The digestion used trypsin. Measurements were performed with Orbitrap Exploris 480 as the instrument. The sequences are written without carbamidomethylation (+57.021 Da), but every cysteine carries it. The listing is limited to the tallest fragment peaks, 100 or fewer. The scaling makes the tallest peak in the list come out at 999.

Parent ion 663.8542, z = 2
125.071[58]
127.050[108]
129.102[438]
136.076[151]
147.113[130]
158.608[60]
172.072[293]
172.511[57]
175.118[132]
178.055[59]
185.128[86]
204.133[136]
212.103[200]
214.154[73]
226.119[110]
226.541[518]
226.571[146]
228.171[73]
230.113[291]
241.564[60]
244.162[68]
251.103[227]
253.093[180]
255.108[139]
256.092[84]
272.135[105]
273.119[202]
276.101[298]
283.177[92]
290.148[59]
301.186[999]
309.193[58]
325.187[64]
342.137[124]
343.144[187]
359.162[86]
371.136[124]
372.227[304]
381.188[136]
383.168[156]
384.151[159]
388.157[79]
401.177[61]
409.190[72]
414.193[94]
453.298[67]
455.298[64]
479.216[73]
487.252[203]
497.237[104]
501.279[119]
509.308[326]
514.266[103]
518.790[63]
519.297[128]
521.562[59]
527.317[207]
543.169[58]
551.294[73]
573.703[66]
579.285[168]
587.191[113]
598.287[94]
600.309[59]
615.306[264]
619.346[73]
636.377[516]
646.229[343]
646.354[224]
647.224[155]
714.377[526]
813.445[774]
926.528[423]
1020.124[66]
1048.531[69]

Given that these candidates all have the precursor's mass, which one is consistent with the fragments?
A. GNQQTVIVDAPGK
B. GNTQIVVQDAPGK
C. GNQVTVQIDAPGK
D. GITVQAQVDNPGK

B
Series b and y, matched ions: 6 for A, 13 for B, 6 for C and 3 for D.

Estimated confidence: 0.99
Fragment matches: 147.113 y1, 204.133 y2, 301.186 y3, 372.227 y4, 487.252 y5, 615.306 y6, 714.377 y7, 813.445 y8, 926.528 y9, 172.072 b2, 273.119 b3, 401.177 b4, 514.266 b5, 129.102 y1-H2O, 283.177 y3-H2O, 598.287 y6-NH3, 518.790 y10-H2O^2, 255.108 b3-H2O, 256.092 b3-NH3, 383.168 b4-H2O, 384.151 b4-NH3, 497.237 b5-NH3, 212.103 int. TQ-H2O, 226.119 int. APG, 230.113 int. TQ